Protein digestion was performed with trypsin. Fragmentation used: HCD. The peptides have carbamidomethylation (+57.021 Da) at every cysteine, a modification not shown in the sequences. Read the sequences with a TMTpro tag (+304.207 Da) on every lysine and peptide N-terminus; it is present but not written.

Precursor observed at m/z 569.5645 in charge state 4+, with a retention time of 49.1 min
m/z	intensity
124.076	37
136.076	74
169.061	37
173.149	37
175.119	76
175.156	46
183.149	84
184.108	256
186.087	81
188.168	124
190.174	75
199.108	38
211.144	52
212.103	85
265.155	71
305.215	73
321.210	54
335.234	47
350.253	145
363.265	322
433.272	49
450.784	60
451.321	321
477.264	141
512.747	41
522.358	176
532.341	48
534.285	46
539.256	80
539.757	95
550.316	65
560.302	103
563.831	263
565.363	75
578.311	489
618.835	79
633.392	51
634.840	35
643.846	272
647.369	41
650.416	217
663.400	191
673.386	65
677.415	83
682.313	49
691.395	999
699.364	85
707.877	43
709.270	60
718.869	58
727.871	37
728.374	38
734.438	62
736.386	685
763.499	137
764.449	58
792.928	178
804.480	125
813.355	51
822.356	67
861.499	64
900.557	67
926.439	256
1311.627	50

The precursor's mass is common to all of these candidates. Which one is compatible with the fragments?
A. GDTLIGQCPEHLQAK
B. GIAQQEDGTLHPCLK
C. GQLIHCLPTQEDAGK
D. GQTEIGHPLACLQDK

A.

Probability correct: 99%
Peak annotations:
451.321 → y1
522.358 → y2
650.416 → y3
763.499 → y4
900.557 → y5
450.784 → y5 2+
563.831 → y7 2+
643.846 → y8 2+
707.877 → y9 2+
736.386 → y10 2+
792.928 → y11 2+
477.264 → b2
578.311 → b3
691.395 → b4
804.480 → b5
861.499 → b6
633.392 → y3-NH3
634.840 → y8-H2O 2+
699.364 → y9-NH3 2+
727.871 → y10-NH3 2+
560.302 → b3-H2O
673.386 → b4-H2O
550.316 → a3
663.400 → a4
186.087 → internal GQ
305.215 → intact tag
728.374 → y10-NH3 2+ isotope